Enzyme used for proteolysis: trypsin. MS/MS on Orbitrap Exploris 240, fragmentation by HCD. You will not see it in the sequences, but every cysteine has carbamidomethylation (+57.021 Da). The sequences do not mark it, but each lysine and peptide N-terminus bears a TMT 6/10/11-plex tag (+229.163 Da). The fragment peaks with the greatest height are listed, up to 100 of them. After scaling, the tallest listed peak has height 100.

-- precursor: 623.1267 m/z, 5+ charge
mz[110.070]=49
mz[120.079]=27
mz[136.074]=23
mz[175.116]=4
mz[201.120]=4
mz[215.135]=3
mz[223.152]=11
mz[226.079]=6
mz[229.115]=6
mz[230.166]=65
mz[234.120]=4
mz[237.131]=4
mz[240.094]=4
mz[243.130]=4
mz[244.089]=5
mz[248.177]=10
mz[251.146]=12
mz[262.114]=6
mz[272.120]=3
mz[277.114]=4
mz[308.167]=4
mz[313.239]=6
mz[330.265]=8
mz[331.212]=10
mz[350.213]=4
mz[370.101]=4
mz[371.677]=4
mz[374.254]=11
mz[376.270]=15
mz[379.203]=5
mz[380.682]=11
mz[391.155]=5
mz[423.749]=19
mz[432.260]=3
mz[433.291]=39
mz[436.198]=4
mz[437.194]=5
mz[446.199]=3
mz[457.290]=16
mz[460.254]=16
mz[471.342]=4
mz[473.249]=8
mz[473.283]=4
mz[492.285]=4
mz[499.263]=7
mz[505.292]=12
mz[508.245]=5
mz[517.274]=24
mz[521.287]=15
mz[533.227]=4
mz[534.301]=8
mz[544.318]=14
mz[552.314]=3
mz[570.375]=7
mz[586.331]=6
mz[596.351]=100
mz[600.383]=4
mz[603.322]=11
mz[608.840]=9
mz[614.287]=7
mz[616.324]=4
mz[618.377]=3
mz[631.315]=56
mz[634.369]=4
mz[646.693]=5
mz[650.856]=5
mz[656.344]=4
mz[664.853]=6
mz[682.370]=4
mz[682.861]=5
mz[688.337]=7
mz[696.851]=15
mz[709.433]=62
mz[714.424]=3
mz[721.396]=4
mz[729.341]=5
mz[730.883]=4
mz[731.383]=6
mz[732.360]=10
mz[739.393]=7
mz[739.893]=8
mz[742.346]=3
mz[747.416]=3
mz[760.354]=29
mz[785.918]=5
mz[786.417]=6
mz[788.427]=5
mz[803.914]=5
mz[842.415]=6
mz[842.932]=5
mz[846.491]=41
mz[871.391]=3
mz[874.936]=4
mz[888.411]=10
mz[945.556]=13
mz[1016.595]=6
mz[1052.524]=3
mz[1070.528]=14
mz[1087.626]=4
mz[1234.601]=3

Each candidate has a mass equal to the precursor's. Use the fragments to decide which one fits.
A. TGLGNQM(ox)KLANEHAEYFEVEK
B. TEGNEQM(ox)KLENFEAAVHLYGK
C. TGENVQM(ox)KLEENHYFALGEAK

Result: B, TEGNEQM(ox)KLENFEAAVHLYGK. Ion matches (b and y): 2 for A, 23 for B and 5 for C.

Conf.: 0.99
Annotation:
ion	m/z
immonium H	110.070
immonium F	120.079
immonium Y	136.074
int LE-CO	215.135
int HL-CO	223.152
int NE-H2O	226.079
tag ion	230.166
int NF-CO	234.120
int VH	237.131
int LE	243.130
int NE	244.089
int HL	251.146
int NF	262.114
int EAA	272.120
int FE	277.114
int AVH	308.167
b1	331.212
int VHL	350.213
y1	376.270
int AAVH	379.203
int ENF	391.155
y5++	423.749
a2	432.260
y2	433.291
b2	460.254
int KL	471.342
y6++	473.283
b3-H2O	499.263
int M(ox)K	505.292
b3	517.274
y8++	544.318
y3	596.351
int KLE	600.383
a4	603.322
y9++	608.840
b4-NH3	614.287
int M(ox)KL	618.377
b4	631.315
y10++	682.370
b8-NH3++	688.337
b8++	696.851
y4	709.433
int KLEN	714.424
y11-NH3++	730.883
y11-NH3++ isotope	731.383
a5	732.360
y11++	739.393
y11++ isotope	739.893
b5-H2O	742.346
int M(ox)KLE	747.416
b5	760.354
y12++	803.914
y5	846.491
b6-NH3	871.391
b11++	874.936
b6	888.411
y6	945.556
y7	1016.595
y8	1087.626